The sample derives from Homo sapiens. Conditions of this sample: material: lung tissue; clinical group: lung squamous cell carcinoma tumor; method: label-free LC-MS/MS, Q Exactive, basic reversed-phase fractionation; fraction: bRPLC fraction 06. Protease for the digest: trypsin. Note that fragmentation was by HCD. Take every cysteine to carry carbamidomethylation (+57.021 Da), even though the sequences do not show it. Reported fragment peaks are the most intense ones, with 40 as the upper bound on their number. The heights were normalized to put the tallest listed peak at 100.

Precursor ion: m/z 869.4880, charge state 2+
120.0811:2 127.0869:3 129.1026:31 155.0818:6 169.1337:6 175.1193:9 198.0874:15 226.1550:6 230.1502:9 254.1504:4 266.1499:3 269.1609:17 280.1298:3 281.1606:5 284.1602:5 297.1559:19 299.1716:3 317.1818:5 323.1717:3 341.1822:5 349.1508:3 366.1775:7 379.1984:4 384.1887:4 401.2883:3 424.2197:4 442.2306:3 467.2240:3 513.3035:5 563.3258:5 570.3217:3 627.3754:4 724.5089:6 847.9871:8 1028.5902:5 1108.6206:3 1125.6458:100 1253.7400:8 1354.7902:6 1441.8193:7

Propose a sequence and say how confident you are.
[Carbamyl]-GPVSTKPGSCPIILIR
Estimated probability: 99%

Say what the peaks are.
175.12 y1
401.29 y3
724.51 y6
1028.59 y9
1125.65 y10
563.33 y10++
1253.74 y11
627.38 y11++
1354.79 y12
1441.82 y13
198.09 b2
297.16 b3
384.19 b4
1108.62 y10-NH3
366.18 b4-H2O
467.22 b5-H2O
269.16 a3
127.09 PG-CO internal
155.08 PG internal
226.16 KP internal
230.15 TK internal
266.15 PVS-H2O internal
284.16 PVS internal
299.17 STK-H2O internal
317.18 STK internal
513.30 PVSTK internal

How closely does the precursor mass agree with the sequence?
The computed m/z is 869.4876; the error is therefore +0.4 ppm.

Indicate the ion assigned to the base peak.
Assignment for m/z 1125.6458: y10, i.e. the last 10 residues (PGSCPIILIR), charge 1+.

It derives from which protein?
Elafin (PI3, P19957), residues 67 to 82.